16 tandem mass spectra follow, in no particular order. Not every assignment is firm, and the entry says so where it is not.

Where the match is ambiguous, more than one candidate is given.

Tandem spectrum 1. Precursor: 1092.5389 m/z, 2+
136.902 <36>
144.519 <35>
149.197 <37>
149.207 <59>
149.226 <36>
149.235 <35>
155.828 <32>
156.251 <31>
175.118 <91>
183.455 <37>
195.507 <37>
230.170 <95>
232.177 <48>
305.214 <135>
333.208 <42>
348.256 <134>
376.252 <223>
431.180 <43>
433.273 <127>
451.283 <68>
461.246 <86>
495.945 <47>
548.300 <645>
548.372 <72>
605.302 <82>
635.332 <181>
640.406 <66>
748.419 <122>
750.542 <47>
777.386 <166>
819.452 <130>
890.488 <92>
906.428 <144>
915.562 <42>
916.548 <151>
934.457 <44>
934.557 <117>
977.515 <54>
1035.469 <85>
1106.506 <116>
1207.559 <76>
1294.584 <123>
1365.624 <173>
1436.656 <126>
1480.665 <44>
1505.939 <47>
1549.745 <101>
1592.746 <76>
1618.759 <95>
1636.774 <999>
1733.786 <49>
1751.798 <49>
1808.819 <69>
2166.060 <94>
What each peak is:
y1 +R: 175.118
y4 +AQS: 461.246
y6 +GS: 605.302
y8 +TA: 777.386
y9 +E: 906.428
y10 +E: 1035.469
y11 +A: 1106.506
y12 +T: 1207.559
y13 +S: 1294.584
y14 +A: 1365.624
y15 +A: 1436.656
y16 +L: 1549.745
y18 +N(deam)S: 1751.798
y19 +G: 1808.819
b1 +(tmtpro)-A: 376.252
b2 +G: 433.273
b3 +N(deam): 548.300
b4 +S: 635.332
b5 +L: 748.419
b6 +A: 819.452
b7 +A: 890.488
b8 +S: 977.515
y18-H2O: 1733.786
a1: 348.256
internal TAEE: 431.180
intact tag: 305.214
Potential peptides: {"(tmtpro)-AGN(deam)SLAASTAEETAGSAQSR": 0.99}

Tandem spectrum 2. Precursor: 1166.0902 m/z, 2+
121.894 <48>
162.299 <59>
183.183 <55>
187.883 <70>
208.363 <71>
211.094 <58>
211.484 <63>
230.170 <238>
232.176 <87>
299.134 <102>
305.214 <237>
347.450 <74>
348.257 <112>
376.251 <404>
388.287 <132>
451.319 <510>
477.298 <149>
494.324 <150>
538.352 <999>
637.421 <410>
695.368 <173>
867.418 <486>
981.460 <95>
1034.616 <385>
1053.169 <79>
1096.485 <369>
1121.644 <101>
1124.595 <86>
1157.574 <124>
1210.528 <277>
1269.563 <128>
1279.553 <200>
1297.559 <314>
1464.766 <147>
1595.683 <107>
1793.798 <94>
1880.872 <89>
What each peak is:
y1 +K(tmtpro): 451.319
y2 +S: 538.352
y3 +V: 637.421
y7: 1034.616
y8 +S: 1121.644
y12: 1464.766
b1 +(tmtpro)-A: 376.251
b2 +T: 477.298
b3 +W(diox): 695.368
b5 +GD: 867.418
b7 +GG: 981.460
b8 +D: 1096.485
b9 +N: 1210.528
b10 +S: 1297.559
b13 +PSN: 1595.683
b16 +VVS: 1880.872
b10-H2O: 1279.553
a1: 348.257
a10: 1269.563
precursor-NH3++: 1157.574
internal NSP: 299.134
intact tag: 305.214
Potential peptides: {"(tmtpro)-ATW(diox)GDGGDNSPSNVVSK(tmtpro)": 0.90}

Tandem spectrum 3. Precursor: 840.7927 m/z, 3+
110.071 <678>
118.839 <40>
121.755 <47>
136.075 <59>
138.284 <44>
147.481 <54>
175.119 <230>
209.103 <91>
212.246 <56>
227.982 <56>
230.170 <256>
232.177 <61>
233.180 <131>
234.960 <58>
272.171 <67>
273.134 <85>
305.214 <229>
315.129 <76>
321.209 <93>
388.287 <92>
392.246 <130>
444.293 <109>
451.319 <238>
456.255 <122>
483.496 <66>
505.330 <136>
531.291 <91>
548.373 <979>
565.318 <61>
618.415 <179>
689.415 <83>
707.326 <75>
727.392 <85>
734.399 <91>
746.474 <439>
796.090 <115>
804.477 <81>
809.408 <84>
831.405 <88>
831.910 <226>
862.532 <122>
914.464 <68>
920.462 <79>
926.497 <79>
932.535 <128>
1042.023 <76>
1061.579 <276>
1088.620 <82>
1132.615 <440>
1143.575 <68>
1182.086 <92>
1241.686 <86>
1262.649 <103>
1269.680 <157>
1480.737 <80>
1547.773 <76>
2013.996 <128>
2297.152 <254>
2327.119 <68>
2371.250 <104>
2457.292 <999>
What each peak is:
y1 +K(tmtpro): 451.319
y2 +P: 548.373
y4 +PT: 746.474
y7 +N(deam)NL: 1088.620
b1 +(tmtpro)-S: 392.246
b2 +L: 505.330
b3 +L: 618.415
b5 +EG: 804.477
b6 +Q: 932.535
b7 +E: 1061.579
b8 +A: 1132.615
b9 +H: 1269.680
b11 +YN(deam): 1547.773
b12++ +N: 831.405
a9: 1241.686
internal AH: 209.103
internal EGQ: 315.129
Imm-H: 110.071
Imm-Y: 136.075
intact tag: 305.214
Potential peptides: {"(tmtpro)-SLLEGQEAHYN(deam)NLPTPK(tmtpro)": 0.75, "(tmtpro)-SLLEGQEAHYNN(deam)LPTPK(tmtpro)": 0.20}

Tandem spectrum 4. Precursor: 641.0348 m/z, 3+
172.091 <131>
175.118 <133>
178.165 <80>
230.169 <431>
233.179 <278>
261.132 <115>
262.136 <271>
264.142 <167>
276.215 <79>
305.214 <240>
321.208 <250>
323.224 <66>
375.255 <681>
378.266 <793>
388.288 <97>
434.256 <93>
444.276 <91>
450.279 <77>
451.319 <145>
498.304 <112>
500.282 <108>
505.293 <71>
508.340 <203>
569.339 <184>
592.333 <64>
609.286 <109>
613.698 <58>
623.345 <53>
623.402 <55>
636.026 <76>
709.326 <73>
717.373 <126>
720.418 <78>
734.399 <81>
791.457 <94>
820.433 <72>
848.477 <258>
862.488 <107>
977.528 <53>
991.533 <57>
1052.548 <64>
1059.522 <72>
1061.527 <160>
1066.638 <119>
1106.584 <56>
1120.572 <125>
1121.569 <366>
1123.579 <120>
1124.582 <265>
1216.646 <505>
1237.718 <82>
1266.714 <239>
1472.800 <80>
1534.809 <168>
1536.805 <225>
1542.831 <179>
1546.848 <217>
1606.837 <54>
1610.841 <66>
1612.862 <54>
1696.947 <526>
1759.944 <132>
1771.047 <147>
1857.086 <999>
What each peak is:
y1 +K(tmtpro): 451.319
y2 +G: 508.340
b1 +(tmtpro)-E: 434.256
b3++ +K(tmtpro)E: 498.304
b4 +A: 1066.638
b5++ +A: 569.339
b6 +E: 1266.714
y4-CH4SO: 720.418
y5-CH4SO: 791.457
y6-CH4SO: 862.488
y7-CH4SO: 991.533
intact tag: 305.214
Potential peptides: {"(tmtpro)-EK(tmtpro)EAAEM(ox)GK(tmtpro)": 0.90}

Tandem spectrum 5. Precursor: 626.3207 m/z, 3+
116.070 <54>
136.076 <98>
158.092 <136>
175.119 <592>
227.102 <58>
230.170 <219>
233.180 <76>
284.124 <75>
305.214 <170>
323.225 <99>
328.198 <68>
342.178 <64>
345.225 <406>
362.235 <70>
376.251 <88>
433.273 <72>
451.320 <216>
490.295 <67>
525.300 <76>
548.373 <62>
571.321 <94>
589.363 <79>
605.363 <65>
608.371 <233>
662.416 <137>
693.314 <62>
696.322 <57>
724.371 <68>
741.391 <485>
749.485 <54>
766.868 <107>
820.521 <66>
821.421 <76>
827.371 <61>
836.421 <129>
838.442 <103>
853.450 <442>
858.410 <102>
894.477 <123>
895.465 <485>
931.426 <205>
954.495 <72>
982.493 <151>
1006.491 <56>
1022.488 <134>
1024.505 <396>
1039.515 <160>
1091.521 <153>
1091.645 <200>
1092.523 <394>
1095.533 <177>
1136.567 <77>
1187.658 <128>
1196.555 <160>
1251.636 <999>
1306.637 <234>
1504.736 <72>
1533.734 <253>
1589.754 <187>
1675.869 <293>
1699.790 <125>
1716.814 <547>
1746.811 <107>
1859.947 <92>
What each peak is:
y1 +R: 175.119
y3 +GL: 345.225
y5 +PE: 571.321
y7 +P(ox)G: 741.391
y8 +P: 838.442
y9 +G: 895.465
y10 +E: 1024.505
y12 +GD: 1196.555
b1 +(tmtpro)-G: 362.235
b2 +Y: 525.300
b5 +RGD: 853.450
b6 +E: 982.493
b7 +G: 1039.515
b8 +P: 1136.567
b10 +P(ox)G: 1306.637
b12++ +PE: 766.868
b13 +G: 1589.754
y1-NH3: 158.092
y3-NH3: 328.198
y8-NH3: 821.421
y10-H2O: 1006.491
b5-NH3: 836.421
b7-NH3: 1022.488
a6: 954.495
internal PE: 227.102
internal EGP: 284.124
Imm-Y: 136.076
intact tag: 305.214
Potential peptides: {"(tmtpro)-GYRGDEGPP(ox)GPEGLR": 0.75}

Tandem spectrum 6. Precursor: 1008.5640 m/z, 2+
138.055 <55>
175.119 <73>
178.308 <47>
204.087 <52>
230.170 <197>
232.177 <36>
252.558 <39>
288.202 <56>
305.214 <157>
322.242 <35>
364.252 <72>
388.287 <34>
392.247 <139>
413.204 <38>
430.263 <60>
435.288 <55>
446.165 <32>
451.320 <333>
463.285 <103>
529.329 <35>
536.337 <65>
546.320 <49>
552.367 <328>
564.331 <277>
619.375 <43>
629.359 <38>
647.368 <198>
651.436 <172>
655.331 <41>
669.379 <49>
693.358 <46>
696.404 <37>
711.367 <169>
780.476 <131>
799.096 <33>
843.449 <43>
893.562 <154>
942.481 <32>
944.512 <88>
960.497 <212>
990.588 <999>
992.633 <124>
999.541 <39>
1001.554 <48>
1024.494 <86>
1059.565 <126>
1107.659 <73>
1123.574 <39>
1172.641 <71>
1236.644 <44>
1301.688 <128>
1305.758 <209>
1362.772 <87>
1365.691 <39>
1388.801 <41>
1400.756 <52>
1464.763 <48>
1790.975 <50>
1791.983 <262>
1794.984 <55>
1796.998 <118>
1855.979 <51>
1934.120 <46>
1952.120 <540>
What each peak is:
y1 +K(tmtpro): 451.320
y2 +T: 552.367
y3 +V: 651.436
y4 +E: 780.476
y5 +L: 893.562
y6 +V: 992.633
y7 +D: 1107.659
y9 +PT: 1305.758
b1 +(tmtpro)-S: 392.247
b2 +A: 463.285
b3 +T: 564.331
b4 +M(ox): 711.367
b7 +PTD: 1024.494
b9 +VL: 1236.644
b10 +E: 1365.691
b11 +V: 1464.763
y10-CH4SO: 1388.801
b3-H2O: 546.320
b4-CH4SO: 647.368
b4-H2O: 693.358
b7-CH4SO: 960.497
b8-CH4SO: 1059.565
b9-CH4SO: 1172.641
b10-CH4SO: 1301.688
b11-CH4SO: 1400.756
a1: 364.252
a2: 435.288
a3: 536.337
internal PTDV: 413.204
internal PTDVLE: 655.331
intact tag: 305.214
Potential peptides: {"(tmtpro)-SATM(ox)PTDVLEVTK(tmtpro)": 0.99}

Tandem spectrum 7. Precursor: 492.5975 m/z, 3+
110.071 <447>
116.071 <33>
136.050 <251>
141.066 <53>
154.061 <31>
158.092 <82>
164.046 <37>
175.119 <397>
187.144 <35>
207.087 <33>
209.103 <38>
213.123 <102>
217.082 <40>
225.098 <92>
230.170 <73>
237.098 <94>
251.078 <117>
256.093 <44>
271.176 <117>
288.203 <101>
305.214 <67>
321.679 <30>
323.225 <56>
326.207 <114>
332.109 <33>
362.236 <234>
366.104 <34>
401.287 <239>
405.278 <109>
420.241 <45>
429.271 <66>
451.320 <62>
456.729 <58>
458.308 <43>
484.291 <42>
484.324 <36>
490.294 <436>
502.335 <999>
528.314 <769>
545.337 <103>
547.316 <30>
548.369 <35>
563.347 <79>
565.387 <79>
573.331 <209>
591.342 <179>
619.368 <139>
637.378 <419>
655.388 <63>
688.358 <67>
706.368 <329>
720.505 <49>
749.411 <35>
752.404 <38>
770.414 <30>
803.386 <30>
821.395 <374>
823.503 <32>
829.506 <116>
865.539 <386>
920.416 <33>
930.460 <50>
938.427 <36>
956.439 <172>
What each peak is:
y1 +R: 175.119
y2 +I: 288.203
y3 +L: 401.287
y4 +T: 502.335
y5 +H(ox): 655.388
y6 +D: 770.414
b1 +(tmtpro)-G: 362.236
b3 +AG: 490.294
b4 +T: 591.342
b5 +D: 706.368
b6 +D: 821.395
y1-NH3: 158.092
y2-NH3: 271.176
y4-H2O: 484.324
y5-H2O: 637.378
y6-H2O: 752.404
b4-H2O: 573.331
b5-H2O: 688.358
b6-H2O: 803.386
b7-H2O: 956.439
a2: 405.278
a4: 563.347
internal TD: 217.082
internal TDD: 332.109
Imm-H: 110.071
intact tag: 305.214
Potential peptides: {"(tmtpro)-GAGTDDH(ox)TLIR": 0.90}

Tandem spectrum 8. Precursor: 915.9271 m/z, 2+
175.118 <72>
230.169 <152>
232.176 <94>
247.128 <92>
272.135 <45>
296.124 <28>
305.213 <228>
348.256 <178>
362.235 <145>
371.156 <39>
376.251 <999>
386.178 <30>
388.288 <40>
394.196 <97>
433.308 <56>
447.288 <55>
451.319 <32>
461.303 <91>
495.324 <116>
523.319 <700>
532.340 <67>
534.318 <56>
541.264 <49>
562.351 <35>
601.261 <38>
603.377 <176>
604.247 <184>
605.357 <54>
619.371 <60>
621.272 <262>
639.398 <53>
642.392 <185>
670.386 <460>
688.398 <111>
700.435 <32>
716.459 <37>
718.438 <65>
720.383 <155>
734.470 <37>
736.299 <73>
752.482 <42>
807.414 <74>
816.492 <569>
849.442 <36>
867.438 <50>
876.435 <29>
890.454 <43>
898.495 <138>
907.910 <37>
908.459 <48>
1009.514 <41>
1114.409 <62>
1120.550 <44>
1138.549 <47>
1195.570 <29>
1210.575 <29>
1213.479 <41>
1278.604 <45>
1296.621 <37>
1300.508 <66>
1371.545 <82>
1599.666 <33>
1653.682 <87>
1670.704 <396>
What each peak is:
y1 +R: 175.118
y4 +W[+31.9898]NN: 621.272
y5 +D: 736.299
b1 +[+304.2071]-G: 362.235
b2 +V: 461.303
b3 +A: 532.340
b4 +S: 619.371
b5 +V: 718.438
b6 +C[+45.9877]: 867.438
b9 +VED: 1210.575
y2-NH3: 272.135
y3-NH3: 386.178
y4-NH3: 604.247
b5-H2O: 700.435
a2: 433.308
intact tag: 305.213
Potential peptides: {"[+304.2071]-GVASVC[+45.9877]VEDW[+31.9898]NNR": 0.40}

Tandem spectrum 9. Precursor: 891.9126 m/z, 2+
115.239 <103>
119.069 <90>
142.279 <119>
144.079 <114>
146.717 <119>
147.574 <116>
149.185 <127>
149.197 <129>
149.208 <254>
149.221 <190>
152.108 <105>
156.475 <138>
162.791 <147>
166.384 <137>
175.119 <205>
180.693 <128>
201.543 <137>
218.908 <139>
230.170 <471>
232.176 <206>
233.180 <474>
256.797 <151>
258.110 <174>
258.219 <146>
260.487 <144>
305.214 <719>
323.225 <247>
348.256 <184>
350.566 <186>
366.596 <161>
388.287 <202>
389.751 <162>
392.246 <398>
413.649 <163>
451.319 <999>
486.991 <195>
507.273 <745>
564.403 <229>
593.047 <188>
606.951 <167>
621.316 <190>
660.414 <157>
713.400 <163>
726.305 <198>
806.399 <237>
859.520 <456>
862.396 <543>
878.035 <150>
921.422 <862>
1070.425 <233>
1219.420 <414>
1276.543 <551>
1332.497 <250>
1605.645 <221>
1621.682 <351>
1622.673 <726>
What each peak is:
y1 +K[+304.2071]: 451.319
y2 +L: 564.403
y3 +C[+45.9877]: 713.400
y4 +C[+45.9877]: 862.396
y9: 1276.543
b1 +[+304.2071]-S: 392.246
b2 +D: 507.273
b4 +GG: 621.316
b6 +GQ: 806.399
b7 +D: 921.422
b8 +C[+45.9877]: 1070.425
b9 +C[+45.9877]: 1219.420
b10 +L: 1332.497
intact tag: 305.214
Potential peptides: {"[+304.2071]-SDGGGQDC[+45.9877]C[+45.9877]LK[+304.2071]": 0.90}

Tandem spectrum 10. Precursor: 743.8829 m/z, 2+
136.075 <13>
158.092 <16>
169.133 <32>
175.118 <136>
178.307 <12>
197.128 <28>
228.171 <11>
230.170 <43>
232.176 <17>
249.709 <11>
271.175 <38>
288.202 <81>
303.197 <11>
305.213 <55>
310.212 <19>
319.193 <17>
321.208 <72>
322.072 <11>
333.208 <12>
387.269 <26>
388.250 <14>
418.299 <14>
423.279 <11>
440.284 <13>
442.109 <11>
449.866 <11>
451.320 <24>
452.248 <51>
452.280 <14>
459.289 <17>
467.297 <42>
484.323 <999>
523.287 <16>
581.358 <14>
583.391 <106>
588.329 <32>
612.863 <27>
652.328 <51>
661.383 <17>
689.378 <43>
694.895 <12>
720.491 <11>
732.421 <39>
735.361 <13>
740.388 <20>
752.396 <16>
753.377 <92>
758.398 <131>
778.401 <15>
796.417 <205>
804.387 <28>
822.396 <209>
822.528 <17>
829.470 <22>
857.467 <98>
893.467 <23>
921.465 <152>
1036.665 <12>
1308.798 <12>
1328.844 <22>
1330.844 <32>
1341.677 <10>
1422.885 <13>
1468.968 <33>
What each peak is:
y1 +R: 175.118
y2 +L: 288.202
y3 +V: 387.269
y4 +P: 484.323
y5 +V: 583.391
b1 +[+304.2071]-M[+15.9949]: 452.248
b2 +A: 523.287
b3 +E: 652.328
b4 +T: 753.377
y1-NH3: 158.092
y2-NH3: 271.175
y4-NH3: 467.297
b2-CH4SO: 459.289
b3-CH4SO: 588.329
b4-CH4SO: 689.378
b4-H2O: 735.361
internal VP-CO: 169.133
internal VP: 197.128
internal PVL: 310.212
intact tag: 305.213
Potential peptides: {"[+304.2071]-M[+15.9949]AETC[+45.9877]VPVLR at M+2": 0.90}

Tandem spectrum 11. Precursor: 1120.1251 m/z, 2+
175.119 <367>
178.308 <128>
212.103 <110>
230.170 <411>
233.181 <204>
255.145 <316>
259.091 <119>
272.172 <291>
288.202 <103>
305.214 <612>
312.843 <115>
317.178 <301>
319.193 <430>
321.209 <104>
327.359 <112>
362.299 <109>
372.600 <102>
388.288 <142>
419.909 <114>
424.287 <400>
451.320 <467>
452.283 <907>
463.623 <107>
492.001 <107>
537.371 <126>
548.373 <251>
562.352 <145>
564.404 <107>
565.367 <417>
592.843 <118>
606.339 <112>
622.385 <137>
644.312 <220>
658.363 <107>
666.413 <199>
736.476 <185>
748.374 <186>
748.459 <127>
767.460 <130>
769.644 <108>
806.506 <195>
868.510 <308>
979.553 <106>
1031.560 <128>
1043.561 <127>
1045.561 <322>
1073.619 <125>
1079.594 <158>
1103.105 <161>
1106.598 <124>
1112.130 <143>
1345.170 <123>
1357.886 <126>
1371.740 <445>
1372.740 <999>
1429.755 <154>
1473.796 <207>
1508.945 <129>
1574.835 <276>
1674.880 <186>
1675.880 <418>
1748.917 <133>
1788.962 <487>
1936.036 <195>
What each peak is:
y1 +R: 175.119
y2 +P: 272.172
y6: 748.374
y9 +LLV: 1073.619
y12 +PNS: 1371.740
y15 +TTT: 1674.880
b1 +(tmtpro)-F: 452.283
b2 +L: 565.367
b3 +T: 666.413
b4 +T: 767.460
b5 +T: 868.510
y2-NH3: 255.145
y5-NH3: 644.312
a1: 424.287
a2: 537.371
intact tag: 305.214
Potential peptides: {"(tmtpro)-FLTTTPNSLLVSW(kyn)QAPR": 0.85}

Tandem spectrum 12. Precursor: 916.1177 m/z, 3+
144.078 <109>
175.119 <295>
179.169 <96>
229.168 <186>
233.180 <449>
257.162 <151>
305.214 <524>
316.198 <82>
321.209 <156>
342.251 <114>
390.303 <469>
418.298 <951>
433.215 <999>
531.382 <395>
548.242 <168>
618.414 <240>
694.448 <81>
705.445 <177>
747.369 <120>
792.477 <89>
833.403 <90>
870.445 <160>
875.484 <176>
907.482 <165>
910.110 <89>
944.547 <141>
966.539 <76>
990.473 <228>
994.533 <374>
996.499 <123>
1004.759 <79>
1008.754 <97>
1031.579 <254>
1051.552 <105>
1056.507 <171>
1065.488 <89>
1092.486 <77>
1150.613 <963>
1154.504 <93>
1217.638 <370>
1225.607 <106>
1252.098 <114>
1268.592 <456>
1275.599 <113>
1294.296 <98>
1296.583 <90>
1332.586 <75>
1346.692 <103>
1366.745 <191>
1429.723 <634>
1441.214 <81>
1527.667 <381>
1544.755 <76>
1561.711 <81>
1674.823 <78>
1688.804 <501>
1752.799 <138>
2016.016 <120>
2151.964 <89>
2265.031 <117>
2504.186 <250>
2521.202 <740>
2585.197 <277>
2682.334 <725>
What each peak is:
y1 +R: 175.119
y3 +SK(tmtpro): 694.448
y5 +SY: 944.547
y6 +S: 1031.579
y8 +GE: 1217.638
y9 +E: 1346.692
y10++ +M(ox): 747.369
y13 +GSN(deam): 1752.799
b1 +(tmtpro)-I: 418.298
b2 +I: 531.382
b3 +S: 618.414
b4 +S: 705.445
b5 +S: 792.477
b7 +SD: 994.533
b8 +G: 1051.552
y10-CH4SO: 1429.723
y11-CH4SO: 1544.755
y13-CH4SO: 1688.804
y18-CH4SO: 2151.964
y19-CH4SO: 2265.031
a1: 390.303
a7: 966.539
precursor-H2O+++: 910.110
intact tag: 305.214
Potential peptides: {"(tmtpro)-IISSSSDGSN(deam)M(ox)EGESSYSK(tmtpro)R": 0.90}

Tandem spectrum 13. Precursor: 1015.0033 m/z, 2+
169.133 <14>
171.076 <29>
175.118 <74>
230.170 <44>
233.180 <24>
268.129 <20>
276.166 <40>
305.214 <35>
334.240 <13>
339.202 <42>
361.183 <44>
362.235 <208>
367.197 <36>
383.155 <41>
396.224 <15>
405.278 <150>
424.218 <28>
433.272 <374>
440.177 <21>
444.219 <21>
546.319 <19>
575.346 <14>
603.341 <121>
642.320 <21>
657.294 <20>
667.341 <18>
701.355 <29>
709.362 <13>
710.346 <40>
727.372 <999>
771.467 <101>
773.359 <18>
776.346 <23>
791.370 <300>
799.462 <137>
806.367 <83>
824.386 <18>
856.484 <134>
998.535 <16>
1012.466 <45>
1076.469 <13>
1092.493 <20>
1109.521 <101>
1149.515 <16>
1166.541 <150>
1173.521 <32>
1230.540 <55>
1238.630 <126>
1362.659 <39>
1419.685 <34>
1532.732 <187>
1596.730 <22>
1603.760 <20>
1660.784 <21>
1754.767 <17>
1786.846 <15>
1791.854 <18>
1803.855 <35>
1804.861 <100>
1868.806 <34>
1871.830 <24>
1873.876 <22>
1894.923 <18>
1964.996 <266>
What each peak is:
y1 +R: 175.118
y3 +GE: 361.183
y7: 791.370
y10 +P(ox)GD: 1076.469
y11 +P: 1173.521
y12 +G: 1230.540
y16: 1596.730
b1 +(tmtpro)-G: 362.235
b2 +A: 433.272
b3 +P(ox): 546.319
b4 +G: 603.341
b6 +PV: 799.462
b7 +G: 856.484
b11: 1238.630
y4-CH4SO: 444.219
y7-CH4SO: 727.372
y7-H2O: 773.359
y10-CH4SO: 1012.466
y11-CH4SO: 1109.521
y12-CH4SO: 1166.541
y14-CH4SO: 1362.659
y15-CH4SO: 1419.685
y16-CH4SO: 1532.732
y17-CH4SO: 1603.760
a1: 334.240
a2: 405.278
a4: 575.346
a6: 771.467
internal P(ox)GP: 268.129
internal P(ox)GPV: 367.197
internal PP(ox)GD: 383.155
internal P(ox)GPVG: 424.218
intact tag: 305.214
Potential peptides: {"(tmtpro)-GAP(ox)GPVGPP(ox)GDP(ox)GLM(ox)GER": 0.75}

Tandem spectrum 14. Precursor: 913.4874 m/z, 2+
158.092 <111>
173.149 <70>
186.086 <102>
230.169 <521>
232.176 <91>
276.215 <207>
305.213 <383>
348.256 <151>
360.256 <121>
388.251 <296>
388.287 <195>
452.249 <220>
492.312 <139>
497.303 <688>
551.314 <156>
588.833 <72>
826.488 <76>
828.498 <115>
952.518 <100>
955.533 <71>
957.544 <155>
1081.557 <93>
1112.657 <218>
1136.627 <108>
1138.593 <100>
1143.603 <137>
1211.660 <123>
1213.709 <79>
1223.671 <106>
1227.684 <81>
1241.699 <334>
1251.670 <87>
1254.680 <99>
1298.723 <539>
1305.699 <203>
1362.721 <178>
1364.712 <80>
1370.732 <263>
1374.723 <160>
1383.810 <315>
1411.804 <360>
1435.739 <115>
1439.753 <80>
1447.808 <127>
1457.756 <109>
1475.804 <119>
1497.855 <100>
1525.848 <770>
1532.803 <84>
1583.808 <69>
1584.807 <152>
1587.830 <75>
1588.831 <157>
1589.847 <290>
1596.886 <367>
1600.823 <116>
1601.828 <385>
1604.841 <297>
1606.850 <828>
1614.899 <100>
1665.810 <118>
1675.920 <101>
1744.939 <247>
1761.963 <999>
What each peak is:
y8: 1211.660
y9 +Y: 1374.723
b1 +(tmtpro)-M(ox): 452.249
b5: 1305.699
b6 +G: 1362.721
b7 +L: 1475.804
b8 +N: 1589.847
b2-CH4SO: 551.314
b4-CH4SO: 1112.657
b5-CH4SO: 1241.699
b6-CH4SO: 1298.723
b7-CH4SO: 1411.804
b8-CH4SO: 1525.848
b9-CH4SO: 1596.886
a7: 1447.808
intact tag: 305.213
Potential peptides: {"(tmtpro)-M(ox)YK(tmtpro)EEGLNAF": 0.85}

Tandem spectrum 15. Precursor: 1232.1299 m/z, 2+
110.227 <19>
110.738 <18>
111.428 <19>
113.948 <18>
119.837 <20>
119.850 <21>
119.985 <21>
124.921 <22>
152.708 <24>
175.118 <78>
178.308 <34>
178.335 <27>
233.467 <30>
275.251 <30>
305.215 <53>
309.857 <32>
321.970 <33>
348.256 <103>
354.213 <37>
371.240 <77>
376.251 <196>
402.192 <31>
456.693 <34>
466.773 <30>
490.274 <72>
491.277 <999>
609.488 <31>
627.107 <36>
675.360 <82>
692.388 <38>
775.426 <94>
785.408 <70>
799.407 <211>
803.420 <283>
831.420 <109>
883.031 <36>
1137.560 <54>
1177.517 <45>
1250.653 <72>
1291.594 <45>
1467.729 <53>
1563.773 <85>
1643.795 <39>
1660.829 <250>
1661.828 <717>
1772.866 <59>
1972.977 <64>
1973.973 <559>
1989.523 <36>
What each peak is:
y1 +R: 175.118
y3 +PV: 371.240
y9: 1137.560
y10 +L: 1250.653
y13 +PSE: 1563.773
y14 +P: 1660.829
y17 +PSQ: 1972.977
b1 +(tmtpro)-A: 376.251
b2 +D: 491.277
b4 +PS: 675.360
b5 +Q: 803.420
y3-NH3: 354.213
y6-NH3: 799.407
y14-NH3: 1643.795
b5-H2O: 785.408
a1: 348.256
a5: 775.426
intact tag: 305.215
Potential peptides: {"(tmtpro)-ADPSQPPSELGYTW(diox)NIPVR": 0.85}

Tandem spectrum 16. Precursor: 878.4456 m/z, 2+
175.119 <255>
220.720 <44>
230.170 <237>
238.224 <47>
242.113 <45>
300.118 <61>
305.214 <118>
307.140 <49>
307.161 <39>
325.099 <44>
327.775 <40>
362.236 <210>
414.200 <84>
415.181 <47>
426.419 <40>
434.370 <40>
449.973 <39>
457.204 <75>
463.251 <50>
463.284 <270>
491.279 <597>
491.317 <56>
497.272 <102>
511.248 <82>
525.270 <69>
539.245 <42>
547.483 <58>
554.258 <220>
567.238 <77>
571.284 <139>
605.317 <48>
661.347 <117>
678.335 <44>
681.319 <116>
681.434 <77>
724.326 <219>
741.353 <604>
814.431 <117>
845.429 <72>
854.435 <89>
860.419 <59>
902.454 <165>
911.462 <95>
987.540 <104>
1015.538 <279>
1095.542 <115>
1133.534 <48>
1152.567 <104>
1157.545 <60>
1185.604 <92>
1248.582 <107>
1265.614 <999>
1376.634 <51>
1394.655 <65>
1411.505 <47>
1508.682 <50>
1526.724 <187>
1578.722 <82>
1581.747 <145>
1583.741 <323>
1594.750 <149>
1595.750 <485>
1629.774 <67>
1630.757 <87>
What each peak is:
y1 +R: 175.119
y5: 571.284
y7 +P(ox)G: 741.353
y8 +L: 854.435
y9 +G: 911.462
y11 +PS: 1095.542
y12 +G: 1152.567
y13 +P(ox): 1265.614
y14 +E: 1394.655
b1 +(tmtpro)-G: 362.236
b2 +E: 491.279
b4 +P(ox)G: 661.347
b6 +PS: 845.429
b7 +G: 902.454
b8 +L: 1015.538
b10 +P(ox)G: 1185.604
y4-NH3: 457.204
y5-NH3: 554.258
y7-NH3: 724.326
y13-NH3: 1248.582
y14-H2O: 1376.634
a2: 463.284
a8: 987.540
internal GPS: 242.113
internal EP(ox)G: 300.118
internal P(ox)GPSGL: 525.270
internal P(ox)GPP(ox)GE: 567.238
intact tag: 305.214
Potential peptides: {"(tmtpro)-GEP(ox)GPSGLP(ox)GPP(ox)GER": 0.75}

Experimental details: The sample was sourced from Mus musculus. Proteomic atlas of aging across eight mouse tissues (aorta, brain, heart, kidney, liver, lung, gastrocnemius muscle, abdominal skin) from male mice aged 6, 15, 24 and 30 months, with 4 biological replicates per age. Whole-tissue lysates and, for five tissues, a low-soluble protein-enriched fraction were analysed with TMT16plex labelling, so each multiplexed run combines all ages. Digestion was done with trypsin. The mass spectrometer was Orbitrap Fusion Lumos.